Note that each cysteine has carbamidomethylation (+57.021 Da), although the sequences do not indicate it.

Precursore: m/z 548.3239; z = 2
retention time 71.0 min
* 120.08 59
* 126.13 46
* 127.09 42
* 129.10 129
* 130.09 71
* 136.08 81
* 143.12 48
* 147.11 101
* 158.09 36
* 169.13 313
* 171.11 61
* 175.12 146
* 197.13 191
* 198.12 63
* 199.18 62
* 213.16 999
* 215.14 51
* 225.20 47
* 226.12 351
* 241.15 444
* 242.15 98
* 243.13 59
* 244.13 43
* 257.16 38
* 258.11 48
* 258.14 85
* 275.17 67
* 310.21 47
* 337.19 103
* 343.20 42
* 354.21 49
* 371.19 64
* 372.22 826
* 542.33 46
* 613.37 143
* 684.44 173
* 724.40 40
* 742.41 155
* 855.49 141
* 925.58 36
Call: [+26.0157]-TLIEAGLPQK
P(correct): 0.80
Lower-ranked matches: another sequence or form, 0.20
Labelled peaks: y1 +K = 147.11; y2 +Q = 275.17; y3 +P = 372.22; y5 +GL = 542.33; y6 +A = 613.37; y7 +E = 742.41; y8 +I = 855.49; b2 +[+26.0157]-TL = 241.15; y1-H2O = 129.10; y1-NH3 = 130.09; y2-H2O = 257.16; y2-NH3 = 258.14; y3-H2O = 354.21; y7-H2O = 724.40; a2 = 213.16; int GL-CO = 143.12; int GL = 171.11; int PQ-CO = 198.12; int IE-CO = 215.14; int PQ = 226.12; int AGL = 242.15; int IE = 243.13; int EAG = 258.11; int IEAG = 371.19

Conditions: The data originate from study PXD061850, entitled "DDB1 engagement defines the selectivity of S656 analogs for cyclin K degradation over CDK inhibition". Taxonomy: Homo sapiens. Recorded for this sample: strain: OCI-AML5; material: cells. Protease used: trypsin. For these measurements the instrument was Q Exactive HF and fragmentation was done by HCD.